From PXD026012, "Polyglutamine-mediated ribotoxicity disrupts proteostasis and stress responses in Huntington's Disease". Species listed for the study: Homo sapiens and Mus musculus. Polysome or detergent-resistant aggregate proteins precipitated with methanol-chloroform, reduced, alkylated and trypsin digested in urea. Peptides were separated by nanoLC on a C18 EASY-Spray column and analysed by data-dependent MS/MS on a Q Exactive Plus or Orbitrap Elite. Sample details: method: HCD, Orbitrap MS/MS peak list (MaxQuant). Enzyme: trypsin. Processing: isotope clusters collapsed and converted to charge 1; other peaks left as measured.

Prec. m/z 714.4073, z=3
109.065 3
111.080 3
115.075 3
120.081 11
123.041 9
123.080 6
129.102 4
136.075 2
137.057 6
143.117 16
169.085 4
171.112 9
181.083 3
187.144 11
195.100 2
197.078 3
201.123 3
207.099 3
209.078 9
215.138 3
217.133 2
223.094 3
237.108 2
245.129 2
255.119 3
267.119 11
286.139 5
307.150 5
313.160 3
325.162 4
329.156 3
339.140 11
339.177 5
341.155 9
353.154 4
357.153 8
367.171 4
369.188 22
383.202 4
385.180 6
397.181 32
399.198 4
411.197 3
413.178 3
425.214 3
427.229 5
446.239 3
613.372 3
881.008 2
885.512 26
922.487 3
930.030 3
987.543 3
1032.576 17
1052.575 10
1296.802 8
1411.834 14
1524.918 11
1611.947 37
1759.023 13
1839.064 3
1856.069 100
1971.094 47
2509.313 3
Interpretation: GIDPFSLDALAKEGIVALRR
Assignment confidence: probable
Mods: none | Formula: C96H161N27O28 | Calculated mass: 2140.2004 Da | Bonds covered: 7 of 19 | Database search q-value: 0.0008 | Protein: T-complex protein 1 subunit zeta (Cct6a, P80317) | Taxon: Mus musculus | Observed mass: 2140.200 Da | Order taken from the database: G1-I2, A9-R20
Identified fragments: 1296.802 -> y12+ | 1411.834 -> y13+ | 1524.918 -> y14+ | 1611.947 -> y15+ | 1759.023 -> y16+ | 1856.069 -> y17+ | 1971.094 -> y18+ | 171.112 -> b2+ | 286.139 -> b3+ | 143.117 -> a2+ | 201.123 -> internal SL | 217.133 -> internal PF-CO | 245.129 -> internal PF | 120.081 -> immonium F